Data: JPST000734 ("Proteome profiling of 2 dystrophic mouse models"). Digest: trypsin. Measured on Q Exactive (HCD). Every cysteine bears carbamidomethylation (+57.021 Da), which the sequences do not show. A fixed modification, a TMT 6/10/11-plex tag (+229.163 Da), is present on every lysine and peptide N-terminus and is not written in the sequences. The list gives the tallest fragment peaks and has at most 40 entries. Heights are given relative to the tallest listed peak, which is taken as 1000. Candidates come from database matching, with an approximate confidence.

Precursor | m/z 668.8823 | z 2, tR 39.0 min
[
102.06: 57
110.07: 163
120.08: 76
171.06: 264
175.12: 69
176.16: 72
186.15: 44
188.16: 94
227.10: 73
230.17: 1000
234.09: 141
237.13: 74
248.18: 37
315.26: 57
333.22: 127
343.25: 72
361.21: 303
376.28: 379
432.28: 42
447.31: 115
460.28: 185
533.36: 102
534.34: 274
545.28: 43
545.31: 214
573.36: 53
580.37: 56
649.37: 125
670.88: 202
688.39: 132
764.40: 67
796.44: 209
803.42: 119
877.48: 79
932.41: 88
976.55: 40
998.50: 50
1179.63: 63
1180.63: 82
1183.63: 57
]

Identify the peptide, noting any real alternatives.
  MVLDDSAK | 0.99

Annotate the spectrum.
230.17,intact tag
333.22,a1
361.21,b1
376.28,y1
432.28,a2
447.31,y2
460.28,b2
534.34,y3
573.36,b3
649.37,y4
688.39,b4
764.40,y5
803.42,b5
877.48,y6
976.55,y7

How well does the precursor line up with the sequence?
The calculated m/z is 668.8810, so the error is +2.0 ppm.

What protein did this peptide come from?
Sarcoplasmic/endoplasmic reticulum calcium ATPase 1 (Atp2a1, Q8R429), residues 576 to 583.